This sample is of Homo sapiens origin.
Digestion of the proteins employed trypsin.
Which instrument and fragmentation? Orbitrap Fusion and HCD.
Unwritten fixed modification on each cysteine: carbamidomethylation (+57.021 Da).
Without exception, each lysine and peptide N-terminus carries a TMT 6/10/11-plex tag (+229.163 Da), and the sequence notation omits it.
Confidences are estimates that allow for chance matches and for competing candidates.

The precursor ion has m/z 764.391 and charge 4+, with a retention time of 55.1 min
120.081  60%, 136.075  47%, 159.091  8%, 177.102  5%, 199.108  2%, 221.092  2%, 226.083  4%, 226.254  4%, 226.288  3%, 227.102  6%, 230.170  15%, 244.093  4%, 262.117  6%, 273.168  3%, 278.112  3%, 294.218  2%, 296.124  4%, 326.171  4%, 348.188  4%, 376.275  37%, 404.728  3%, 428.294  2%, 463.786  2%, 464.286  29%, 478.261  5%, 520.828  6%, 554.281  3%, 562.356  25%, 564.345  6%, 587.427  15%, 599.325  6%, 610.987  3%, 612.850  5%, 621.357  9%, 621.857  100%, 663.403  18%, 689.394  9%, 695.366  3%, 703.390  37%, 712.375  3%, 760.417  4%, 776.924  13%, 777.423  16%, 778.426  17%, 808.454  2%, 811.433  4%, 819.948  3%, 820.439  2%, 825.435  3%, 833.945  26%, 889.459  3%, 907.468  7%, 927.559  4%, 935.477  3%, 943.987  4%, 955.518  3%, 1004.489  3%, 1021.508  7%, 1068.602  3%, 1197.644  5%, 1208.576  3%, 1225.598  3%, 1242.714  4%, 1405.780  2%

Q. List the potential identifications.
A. KPGADLSDYFNYGFNEDTWK (confident, 99%)

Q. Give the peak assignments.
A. 621.857 b8++, 120.081 Imm-F, 136.075 Imm-Y, 376.275 y1+, 703.390 b9++, 464.286 b5++, 833.945 b11++, 562.356 y2+, 663.403 y3+, 778.426 y4+, 777.423 b10++ 13C, 587.427 b1+, 230.170 whole tag, 776.924 b10++, 159.091 Imm-W, 907.468 y5+, 1021.508 y6+, 262.117 internal-FN, 520.828 b6++, 564.345 b7++, 612.850 b8-H2O++, 1242.714 b8+, 943.987 b13++, 760.417 y4-H2O+, 244.093 internal-NE, 226.083 internal-NE-H2O, 927.559 b5+, 935.477 b13-NH3++, 278.112 internal-NY, 1225.598 y8+, 825.435 b11-NH3++, 889.459 y5-H2O+, 273.168 y2-NH3++, 1004.489 y6-NH3+, 1208.576 y8-NH3+, 294.218 b1++, 1405.780 b9+, 221.092 internal-YG

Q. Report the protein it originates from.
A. Pre-mRNA 3'-end-processing factor FIP1 (FIP1L1, Q6UN15), residues 167 to 186.

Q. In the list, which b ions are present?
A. b1, b5, b6, b7, b8, b9, b10, b11 and b13.

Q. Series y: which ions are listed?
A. y1, y2, y3, y4, y5, y6 and y8.

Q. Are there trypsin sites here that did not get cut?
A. There are none.